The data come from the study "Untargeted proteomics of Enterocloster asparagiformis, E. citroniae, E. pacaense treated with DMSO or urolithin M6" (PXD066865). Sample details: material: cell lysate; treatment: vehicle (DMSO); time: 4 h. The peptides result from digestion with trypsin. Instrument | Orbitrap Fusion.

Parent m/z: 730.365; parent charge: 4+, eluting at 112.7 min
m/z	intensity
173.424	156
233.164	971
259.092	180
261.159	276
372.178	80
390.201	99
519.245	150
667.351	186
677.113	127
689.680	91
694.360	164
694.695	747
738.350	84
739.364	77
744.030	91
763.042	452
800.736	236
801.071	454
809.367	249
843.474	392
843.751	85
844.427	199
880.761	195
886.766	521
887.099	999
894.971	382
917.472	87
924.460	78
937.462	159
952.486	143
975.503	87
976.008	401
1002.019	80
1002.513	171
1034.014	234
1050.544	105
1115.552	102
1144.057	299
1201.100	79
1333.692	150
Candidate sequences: {"FIEEIGYYDPTKEPSVIKFDEEAAK": "confident, 99%"}
Modified residues: none
Formula: C135H200N28O44
Monoisotopic mass: 2917.4273 Da
Share of listed intensity explained: 69%
Organism: [Clostridium] asparagiforme
Measured neutral mass: 2917.431 Da
Annotation:
173.424	156	n/a
233.164	971	a2+
259.092	180	internal EE
261.159	276	b2+
372.178	80	internal IEE
390.201	99	b3+
519.245	150	b4+
667.351	186	y12++
677.113	127	n/a
689.680	91	y18+++
694.360	164	n/a
694.695	747	n/a
738.350	84	n/a
739.364	77	n/a
744.030	91	y19+++
763.042	452	y20+++
800.736	236	y21+++
801.071	454	y21+++ iso1
809.367	249	y7+
843.474	392	n/a
843.751	85	y22+++
844.427	199	n/a
880.761	195	n/a
886.766	521	y23+++
887.099	999	y23+++ iso1
894.971	382	y16++
917.472	87	n/a
924.460	78	y24+++
937.462	159	y8+
952.486	143	y17++
975.503	87	n/a
976.008	401	n/a
1002.019	80	n/a
1002.513	171	n/a
1034.014	234	y18++
1050.544	105	y9+
1115.552	102	y19++
1144.057	299	y20++
1201.100	79	n/a
1333.692	150	y12+